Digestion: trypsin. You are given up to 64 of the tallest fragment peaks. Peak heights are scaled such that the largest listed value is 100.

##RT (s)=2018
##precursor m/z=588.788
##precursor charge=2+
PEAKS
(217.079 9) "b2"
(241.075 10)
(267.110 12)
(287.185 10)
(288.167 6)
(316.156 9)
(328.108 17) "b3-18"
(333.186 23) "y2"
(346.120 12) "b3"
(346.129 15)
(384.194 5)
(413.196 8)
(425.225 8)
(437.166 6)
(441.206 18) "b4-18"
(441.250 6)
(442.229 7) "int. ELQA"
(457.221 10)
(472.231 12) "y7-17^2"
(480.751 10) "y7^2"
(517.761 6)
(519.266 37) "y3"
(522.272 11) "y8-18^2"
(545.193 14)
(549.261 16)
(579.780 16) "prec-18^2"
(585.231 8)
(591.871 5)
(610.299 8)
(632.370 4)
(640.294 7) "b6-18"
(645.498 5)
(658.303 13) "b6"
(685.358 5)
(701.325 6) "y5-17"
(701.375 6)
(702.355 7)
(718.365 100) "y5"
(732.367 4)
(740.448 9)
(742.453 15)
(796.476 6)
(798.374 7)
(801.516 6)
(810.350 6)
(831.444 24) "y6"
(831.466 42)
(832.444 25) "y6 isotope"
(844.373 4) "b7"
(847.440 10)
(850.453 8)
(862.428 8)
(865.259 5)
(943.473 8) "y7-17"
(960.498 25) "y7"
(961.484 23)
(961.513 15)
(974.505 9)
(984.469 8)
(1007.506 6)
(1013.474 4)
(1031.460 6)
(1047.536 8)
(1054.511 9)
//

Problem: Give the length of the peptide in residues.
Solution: Number of residues: 9.

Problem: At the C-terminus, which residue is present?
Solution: K = lysine.

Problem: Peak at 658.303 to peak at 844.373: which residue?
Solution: Here the gap is 186.070, a match for tryptophan (W) with its residue mass of 186.079.

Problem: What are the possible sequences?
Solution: DTELQAWWK (prob. 0.99)